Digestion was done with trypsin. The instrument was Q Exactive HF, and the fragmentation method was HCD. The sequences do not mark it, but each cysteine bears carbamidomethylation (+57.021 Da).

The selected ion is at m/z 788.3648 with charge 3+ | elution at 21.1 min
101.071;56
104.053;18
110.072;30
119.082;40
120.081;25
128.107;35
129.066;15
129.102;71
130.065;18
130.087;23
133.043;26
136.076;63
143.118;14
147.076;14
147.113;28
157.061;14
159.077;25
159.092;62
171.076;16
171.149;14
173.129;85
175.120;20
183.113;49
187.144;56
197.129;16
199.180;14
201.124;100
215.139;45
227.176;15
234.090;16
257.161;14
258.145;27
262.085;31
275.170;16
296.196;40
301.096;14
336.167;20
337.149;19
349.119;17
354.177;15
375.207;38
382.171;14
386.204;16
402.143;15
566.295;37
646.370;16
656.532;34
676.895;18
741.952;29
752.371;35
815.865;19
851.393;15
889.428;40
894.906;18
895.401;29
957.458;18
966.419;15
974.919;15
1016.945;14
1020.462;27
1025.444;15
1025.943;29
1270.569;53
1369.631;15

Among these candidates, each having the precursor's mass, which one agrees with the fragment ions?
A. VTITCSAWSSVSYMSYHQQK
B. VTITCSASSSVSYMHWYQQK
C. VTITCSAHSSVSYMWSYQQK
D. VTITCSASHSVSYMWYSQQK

(B)
Matched b and y ions by option: 9 for A, 14 for B, 10 for C and 9 for D.

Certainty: secure
Peak assignments:
* 101.071 = immonium Q
* 104.053 = immonium M
* 110.072 = immonium H
* 129.102 = y1-H2O+
* 130.087 = y1-NH3+
* 133.043 = immonium C(cam)
* 136.076 = immonium Y
* 147.113 = y1+
* 159.077 = internal SA
* 159.092 = immonium W
* 173.129 = a2+
* 183.113 = b2-H2O+
* 187.144 = internal TI-CO
* 197.129 = internal TI-H2O
* 201.124 = b2+
* 215.139 = internal TI
* 234.090 = internal TC-CO
* 257.161 = y2-H2O+
* 258.145 = y2-NH3+
* 262.085 = internal TC
* 275.170 = y2+
* 296.196 = b3-H2O+
* 349.119 = internal TCS
* 386.204 = y3-NH3+
* 566.295 = y4+
* 752.371 = y5+
* 815.865 = y13++
* 851.393 = y14++
* 889.428 = y6+
* 894.906 = y15++
* 895.401 = y15++ isotope
* 966.419 = y16-NH3++
* 974.919 = y16++
* 1016.945 = y17-NH3++
* 1020.462 = y7+
* 1025.444 = y17++
* 1025.943 = y17++ isotope
* 1270.569 = y9+
* 1369.631 = y10+